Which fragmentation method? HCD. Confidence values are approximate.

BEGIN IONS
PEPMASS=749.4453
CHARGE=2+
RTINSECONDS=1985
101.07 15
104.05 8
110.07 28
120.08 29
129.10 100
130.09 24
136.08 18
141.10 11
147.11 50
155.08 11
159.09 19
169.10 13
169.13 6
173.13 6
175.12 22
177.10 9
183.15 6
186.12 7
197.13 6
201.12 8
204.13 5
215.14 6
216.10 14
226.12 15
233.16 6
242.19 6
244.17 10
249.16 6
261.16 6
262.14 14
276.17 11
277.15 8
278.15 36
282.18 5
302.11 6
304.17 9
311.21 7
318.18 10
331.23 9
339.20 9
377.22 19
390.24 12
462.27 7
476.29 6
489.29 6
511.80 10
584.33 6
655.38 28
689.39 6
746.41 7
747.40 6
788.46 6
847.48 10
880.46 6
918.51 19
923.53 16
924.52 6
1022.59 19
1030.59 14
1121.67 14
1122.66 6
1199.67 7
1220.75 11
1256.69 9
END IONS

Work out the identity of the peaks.
147.11 y1; 278.15 y2; 377.22 y3; 476.29 y4; 746.41 y7; 847.48 y8; 918.51 y9; 1199.67 y12; 1256.69 y13; 242.19 b2; 923.53 b10; 462.27 b10^2; 1022.59 b11; 511.80 b11^2; 1121.67 b12; 1220.75 b13; 129.10 y1-H2O; 130.09 y1-NH3; 282.18 b3-NH3; 226.12 internal-GPA; 339.20 internal-LGPA; 104.05 imm M

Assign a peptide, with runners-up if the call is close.
KLGPALATGNVVVMK
Conf.: secure
Runners-up: n/a

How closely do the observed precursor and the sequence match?
The expected m/z is 749.4447, making the error +0.8 ppm.